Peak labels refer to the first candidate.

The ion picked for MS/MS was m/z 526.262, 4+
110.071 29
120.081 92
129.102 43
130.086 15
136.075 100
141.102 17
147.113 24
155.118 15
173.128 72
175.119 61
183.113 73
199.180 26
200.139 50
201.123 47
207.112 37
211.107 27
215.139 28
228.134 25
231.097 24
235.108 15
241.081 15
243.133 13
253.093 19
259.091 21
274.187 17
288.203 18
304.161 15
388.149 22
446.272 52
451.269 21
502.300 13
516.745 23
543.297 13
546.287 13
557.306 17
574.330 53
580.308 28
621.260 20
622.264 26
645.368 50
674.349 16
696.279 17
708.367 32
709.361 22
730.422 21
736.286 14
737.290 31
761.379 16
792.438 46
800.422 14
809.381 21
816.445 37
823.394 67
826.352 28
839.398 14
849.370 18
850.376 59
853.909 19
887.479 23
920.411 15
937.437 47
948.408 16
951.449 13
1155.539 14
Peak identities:
y1 175.119
y2 274.187
y4 502.300
y6 674.349
y7 761.379
y10 1155.539
y15^2+ 853.909
b2 228.134
b2-NH3 211.107
a2 200.139
immonium H 110.071
Best match: NIAPTAEHLHEQSGDVEVR
Probability correct: 90%
Close rivals: -
Modifications: none
Formula: C88H140N28O32
Intensity explained: 15%
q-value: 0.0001
Species: Mus musculus
Precursor neutral mass: 2101.019 Da

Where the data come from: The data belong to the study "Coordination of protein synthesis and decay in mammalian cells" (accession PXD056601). Source organism: Mus musculus. The peptides result from digestion with trypsin. Tandem mass spectra were obtained on Orbitrap Exploris 480 by means of HCD fragmentation.